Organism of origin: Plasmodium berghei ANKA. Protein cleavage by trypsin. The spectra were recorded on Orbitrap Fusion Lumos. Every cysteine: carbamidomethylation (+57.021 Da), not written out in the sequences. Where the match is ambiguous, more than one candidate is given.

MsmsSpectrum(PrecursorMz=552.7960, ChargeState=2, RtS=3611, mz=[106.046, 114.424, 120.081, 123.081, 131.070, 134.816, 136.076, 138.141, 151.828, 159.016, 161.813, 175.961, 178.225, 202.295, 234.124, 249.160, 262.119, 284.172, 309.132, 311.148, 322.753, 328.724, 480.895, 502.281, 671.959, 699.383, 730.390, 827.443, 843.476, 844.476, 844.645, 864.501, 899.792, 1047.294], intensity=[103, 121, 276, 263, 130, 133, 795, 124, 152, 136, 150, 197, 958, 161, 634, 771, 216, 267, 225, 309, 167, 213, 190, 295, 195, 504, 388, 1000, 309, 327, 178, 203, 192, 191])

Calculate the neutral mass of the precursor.
M = (m/z − 1.00728) × 2 = 1103.577 Da.

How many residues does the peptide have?
9 residues in total.

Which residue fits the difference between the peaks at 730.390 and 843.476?
The peaks are 113.086 apart, matching leucine or isoleucine (L/I) with residue mass 113.084.

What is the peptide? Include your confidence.
NFILDAFHK (99%)

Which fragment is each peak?
120.081 -> Imm-F; 234.124 -> a2; 262.119 -> b2; 284.172 -> y2; 502.281 -> y4; 730.390 -> y6; 843.476 -> y7; 844.476 -> y7 isotope

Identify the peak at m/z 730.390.
Ion: y6. m/z: 730.390. Corresponds to the last 6 residues (LDAFHK), charge 1+.

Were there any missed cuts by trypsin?
It has none.